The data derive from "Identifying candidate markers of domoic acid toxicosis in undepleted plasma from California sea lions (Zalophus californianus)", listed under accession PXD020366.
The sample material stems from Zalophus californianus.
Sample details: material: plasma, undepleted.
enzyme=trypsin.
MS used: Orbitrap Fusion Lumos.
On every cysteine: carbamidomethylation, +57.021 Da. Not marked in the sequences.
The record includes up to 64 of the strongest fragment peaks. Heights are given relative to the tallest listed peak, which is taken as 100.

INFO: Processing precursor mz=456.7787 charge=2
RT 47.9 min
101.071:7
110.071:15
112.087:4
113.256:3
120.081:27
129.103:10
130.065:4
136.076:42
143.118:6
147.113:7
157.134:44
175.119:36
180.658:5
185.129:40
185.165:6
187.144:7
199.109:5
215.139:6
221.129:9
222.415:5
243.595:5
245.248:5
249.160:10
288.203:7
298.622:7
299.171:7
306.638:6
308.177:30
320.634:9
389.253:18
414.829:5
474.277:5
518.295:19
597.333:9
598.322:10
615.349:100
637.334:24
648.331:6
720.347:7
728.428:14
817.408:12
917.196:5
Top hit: ALLPETLR, 0.99
PTMs: none
Calculated monoisotopic mass: 911.5440 Da
Precursor error: -1.3 ppm
Explained intensity: 58%
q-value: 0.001
Protein match: Alpha-1-antichymotrypsin (SERPINA3, A0A6J2AZ20)
Protein positions: 288-295
Observed mass: 911.543 Da
Cleavage: one end was not made by the enzyme
Peak annotations:
101.071:7 = ?
110.071:15 = ?
112.087:4 = immonium R-17
113.256:3 = ?
120.081:27 = ?
129.103:10 = ?
130.065:4 = ?
136.076:42 = ?
143.118:6 = ?
147.113:7 = ?
157.134:44 = a2
175.119:36 = y1
180.658:5 = ?
185.129:40 = b2
185.165:6 = ?
187.144:7 = internal-TL-28
199.109:5 = ?
215.139:6 = internal-TL
221.129:9 = ?
222.415:5 = ?
243.595:5 = ?
245.248:5 = ?
249.160:10 = ?
288.203:7 = y2
298.622:7 = ?
299.171:7 = y5-18^2
306.638:6 = ?
308.177:30 = y5^2
320.634:9 = ?
389.253:18 = y3
414.829:5 = ?
474.277:5 = ?
518.295:19 = y4
597.333:9 = y5-18
598.322:10 = y5-17
615.349:100 = y5
637.334:24 = ?
648.331:6 = ?
720.347:7 = ?
728.428:14 = y6
817.408:12 = ?
917.196:5 = ?